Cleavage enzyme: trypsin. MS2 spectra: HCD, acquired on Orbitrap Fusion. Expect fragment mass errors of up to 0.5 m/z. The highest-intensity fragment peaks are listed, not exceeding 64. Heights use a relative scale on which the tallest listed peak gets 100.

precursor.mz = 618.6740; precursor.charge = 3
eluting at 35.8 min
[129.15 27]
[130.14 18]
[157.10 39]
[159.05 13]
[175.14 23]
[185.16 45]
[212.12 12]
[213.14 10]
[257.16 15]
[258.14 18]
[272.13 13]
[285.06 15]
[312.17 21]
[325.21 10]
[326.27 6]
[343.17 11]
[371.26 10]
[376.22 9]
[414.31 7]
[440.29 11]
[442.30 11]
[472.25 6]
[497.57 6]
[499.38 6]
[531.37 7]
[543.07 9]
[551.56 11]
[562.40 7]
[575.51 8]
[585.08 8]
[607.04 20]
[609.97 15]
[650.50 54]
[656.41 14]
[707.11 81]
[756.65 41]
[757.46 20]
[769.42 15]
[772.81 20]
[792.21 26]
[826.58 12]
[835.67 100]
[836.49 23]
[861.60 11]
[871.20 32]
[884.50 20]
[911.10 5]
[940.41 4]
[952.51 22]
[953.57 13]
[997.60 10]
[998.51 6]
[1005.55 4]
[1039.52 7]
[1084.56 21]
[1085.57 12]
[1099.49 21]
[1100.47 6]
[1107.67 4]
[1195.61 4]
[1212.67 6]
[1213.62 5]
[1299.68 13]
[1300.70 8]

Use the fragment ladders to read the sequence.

The precursor appears at m/z 618.6740 with charge 3+; its neutral mass is 1853.000 Da.

y series from the C-terminal end, starting value H2O + H+ (19.018):
y1 175.14: +156.12 = R
y2 312.17: +137.03 = H
y3 440.29: +128.12 = K/Q
y5 656.41: +216.12 = perhaps C + L/I, or D + T, or E + S (order unknown)
y6 769.42: +113.01 = L/I
y7 884.50: +115.08 = D
y8 997.60: +113.10 = L/I
y9 1084.56: +86.96 = S
y10 1212.67: +128.11 = K/Q
y11 1299.68: +87.01 = S
Final y -> MH+: 554.33 = a gap that this step does not resolve

b ladder from the N-terminus, baseline proton = 1.007:
b2 185.16: +184.15 = perhaps A + L/I, or P + S (order unknown)
b3 272.13: +86.97 = S
b4 343.17: +71.04 = A
b5 442.30: +99.13 = V

Across the two ladders, b 442.30 to the complement of y 1299.68: 113.03 = L/I

These singly charged ions give only part of the sequence: [184.15 Da]SAVLS(K/Q)SLDL[216.12 Da](K/Q)HR. Leu and Ile weigh the same, so both are written L.

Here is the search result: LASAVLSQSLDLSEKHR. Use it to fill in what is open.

LA accounts for the 184.15 gap (calc. 184.121).
SE accounts for the 216.12 gap (calc. 216.075).
Total: 1853.001 Da calculated, 1853.000 Da from the precursor.

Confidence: very high
Peak assignments: 157.10 [a2 or y1-18], 175.14 [y1], 185.16 [b2], 272.13 [b3], 312.17 [y2], 325.21 [b4-18], 343.17 [b4], 414.31 [a5], 440.29 [y3], 442.30 [b5], 499.38 [y8(2+)], 543.07 [y9(2+)], 607.04 [y10(2+)], 650.50 [y11(2+)], 656.41 [y5], 707.11 [y12(2+)], 756.65 [y13(2+)], 769.42 [y6], 792.21 [y14(2+)], 826.58 [y15-18(2+)], 835.67 [y15(2+)], 871.20 [y16(2+)], 884.50 [y7], 952.51 [b10-18], 953.57 [b10-18 iso1], 997.60 [y8], 998.51 [y8 iso1], 1084.56 [y9], 1195.61 [y10-17], 1212.67 [y10], 1213.62 [y10 iso1], 1299.68 [y11], 1300.70 [y11 iso1]